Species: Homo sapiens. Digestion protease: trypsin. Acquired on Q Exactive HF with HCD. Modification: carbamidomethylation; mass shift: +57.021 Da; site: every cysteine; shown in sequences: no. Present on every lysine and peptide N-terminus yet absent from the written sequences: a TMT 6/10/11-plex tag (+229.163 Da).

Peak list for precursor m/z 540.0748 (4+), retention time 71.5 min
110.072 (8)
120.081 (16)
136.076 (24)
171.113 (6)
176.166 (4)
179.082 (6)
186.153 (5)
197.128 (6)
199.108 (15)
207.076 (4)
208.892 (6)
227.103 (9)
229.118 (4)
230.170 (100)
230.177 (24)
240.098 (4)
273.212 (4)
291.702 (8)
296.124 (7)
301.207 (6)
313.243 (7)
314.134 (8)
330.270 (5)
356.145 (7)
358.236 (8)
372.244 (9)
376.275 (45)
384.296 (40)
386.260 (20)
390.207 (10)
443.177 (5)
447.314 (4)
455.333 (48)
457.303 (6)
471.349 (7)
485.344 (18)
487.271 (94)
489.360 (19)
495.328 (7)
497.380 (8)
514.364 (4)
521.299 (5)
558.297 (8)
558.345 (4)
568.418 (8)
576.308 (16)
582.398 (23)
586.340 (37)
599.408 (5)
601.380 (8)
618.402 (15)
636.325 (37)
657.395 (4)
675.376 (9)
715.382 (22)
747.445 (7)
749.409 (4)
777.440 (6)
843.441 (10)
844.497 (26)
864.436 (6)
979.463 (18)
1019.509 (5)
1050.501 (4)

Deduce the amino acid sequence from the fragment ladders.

The 4+ precursor at m/z 540.0748 corresponds to a neutral mass of 2156.270 Da.

The y ions, taken from the C-terminus, build up from water plus a proton (19.018):
y1 376.275: +357.257 = K(+229.16)
y2 489.360: +113.085 = L/I
y3 618.402: +129.042 = E
y4 747.445: +129.043 = E
y5 844.497: +97.052 = P
From the last y ion to the intact peptide (MH+): 1312.78 = residues not identified by this step

From a start of one proton (1.007), the b ions read from the N-terminal end:
b1 301.207: +300.200 = A with the terminal +229.16
b2 372.244: +71.037 = A
b3 487.271: +115.027 = D
b4 586.340: +99.069 = V
b5 715.382: +129.042 = E
b6 843.441: +128.059 = Q

Across the two ladders, b 843.441 to the complement of y 844.497: 470.35 = possibly K(+229.16) + L/I (order not shown)

So far the sequence reads AADVEQ[gap 470.35]PEELK, with masses in place of the unread parts. Any L could be I.

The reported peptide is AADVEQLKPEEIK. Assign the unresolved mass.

Gap 470.35 -> LK(tmt) (470.342)
Its calculated mass is 2156.266 Da, and the precursor gives 2156.270.

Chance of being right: 99%
Assigned peaks: 230.170 is intact tag | 273.212 is a1 | 301.207 is b1 | 356.145 is internal PEE | 372.244 is b2 | 376.275 is y1 | 471.349 is y2-H2O | 487.271 is b3 | 489.360 is y2 | 558.345 is a4 | 586.340 is b4 | 599.408 is internal QLK | 601.380 is y6++ | 618.402 is y3 | 657.395 is b8++ | 715.382 is b5 | 747.445 is y4 | 843.441 is b6 | 844.497 is y5